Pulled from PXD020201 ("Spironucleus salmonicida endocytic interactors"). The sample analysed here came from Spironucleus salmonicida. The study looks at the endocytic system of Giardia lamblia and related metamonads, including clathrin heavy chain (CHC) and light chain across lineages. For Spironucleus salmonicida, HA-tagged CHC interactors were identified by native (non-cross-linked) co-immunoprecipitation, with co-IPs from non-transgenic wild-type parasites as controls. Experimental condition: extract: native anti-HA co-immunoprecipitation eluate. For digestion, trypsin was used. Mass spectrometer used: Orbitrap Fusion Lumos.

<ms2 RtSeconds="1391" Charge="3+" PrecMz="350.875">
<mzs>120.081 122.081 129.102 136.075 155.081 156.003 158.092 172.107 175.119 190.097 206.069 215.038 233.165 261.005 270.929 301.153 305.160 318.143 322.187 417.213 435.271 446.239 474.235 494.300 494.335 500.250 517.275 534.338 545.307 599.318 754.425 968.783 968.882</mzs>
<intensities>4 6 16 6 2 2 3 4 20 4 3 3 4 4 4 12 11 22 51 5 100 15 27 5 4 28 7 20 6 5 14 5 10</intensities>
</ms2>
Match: AKPGYVIFR
ID confidence: 98%
Modified residues: none
Theoretical neutral mass: 1049.6022 Da
Share of listed intensity explained: 72%
Bonds covered: 5 of 8
From protein: Ribosomal protein L15 (SS50377_12440, V6M2H6)
Neutral mass: 1049.603 Da
Residues the ladder does not order: A1-P3, G4-Y5
Interpreted peaks: 120.081: immonium F; 136.075: immonium Y; 155.081: internal PG; 158.092: y1-NH3; 175.119: y1; 305.160: y2-NH3; 318.143: internal PGY; 322.187: y2; 417.213: internal PGYV; 435.271: y3; 446.239: internal KPGY; 500.250: b5-NH3; 517.275: b5; 534.338: y4; 599.318: b6-NH3; 754.425: y6